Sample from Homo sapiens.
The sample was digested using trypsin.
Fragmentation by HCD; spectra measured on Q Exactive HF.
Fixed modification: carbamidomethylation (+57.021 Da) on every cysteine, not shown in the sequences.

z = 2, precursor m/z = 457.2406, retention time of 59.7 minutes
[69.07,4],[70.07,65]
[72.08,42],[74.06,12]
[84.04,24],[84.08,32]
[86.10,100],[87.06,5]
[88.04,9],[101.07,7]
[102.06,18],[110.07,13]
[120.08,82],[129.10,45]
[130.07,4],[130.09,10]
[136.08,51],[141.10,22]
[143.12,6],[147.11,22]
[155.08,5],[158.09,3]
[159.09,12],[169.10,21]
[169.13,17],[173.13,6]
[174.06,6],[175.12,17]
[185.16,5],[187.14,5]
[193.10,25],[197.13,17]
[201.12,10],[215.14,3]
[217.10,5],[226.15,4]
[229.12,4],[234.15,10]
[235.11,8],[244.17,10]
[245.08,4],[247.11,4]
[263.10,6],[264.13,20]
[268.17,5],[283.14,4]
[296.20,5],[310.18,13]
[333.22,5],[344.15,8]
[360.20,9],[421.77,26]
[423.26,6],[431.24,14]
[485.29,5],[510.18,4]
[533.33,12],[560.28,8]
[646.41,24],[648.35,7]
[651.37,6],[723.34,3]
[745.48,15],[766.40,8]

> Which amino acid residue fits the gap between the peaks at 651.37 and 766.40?
Peak-to-peak difference 115.03; matches aspartate (D), residue mass 115.03.

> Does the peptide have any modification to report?
Modifications to report: none.

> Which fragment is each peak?
72.08 is immonium V | 84.04 is immonium E-H2O | 84.08 is immonium K-NH3 | 86.10 is immonium L/I | 88.04 is immonium D | 102.06 is immonium E | 120.08 is immonium F | 129.10 is y1-H2O | 130.09 is y1-NH3 | 136.08 is immonium Y | 147.11 is y1 | 235.11 is a2 | 263.10 is b2 | 310.18 is y2 | 344.15 is int(DEV) | 423.26 is y3 | 651.37 is y5 | 766.40 is y6

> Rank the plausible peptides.
FDEVLYK
Match probability: 99%

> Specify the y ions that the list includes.
y1, y2, y3, y5 and y6.

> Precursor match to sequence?
Against the calculated m/z of 457.2369, the error is +8.1 ppm.

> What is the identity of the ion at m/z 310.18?
What appears at m/z 310.18 is y2, namely the last 2 residues (YK), charge 1+.

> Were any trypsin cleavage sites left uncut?
The peptide contains none.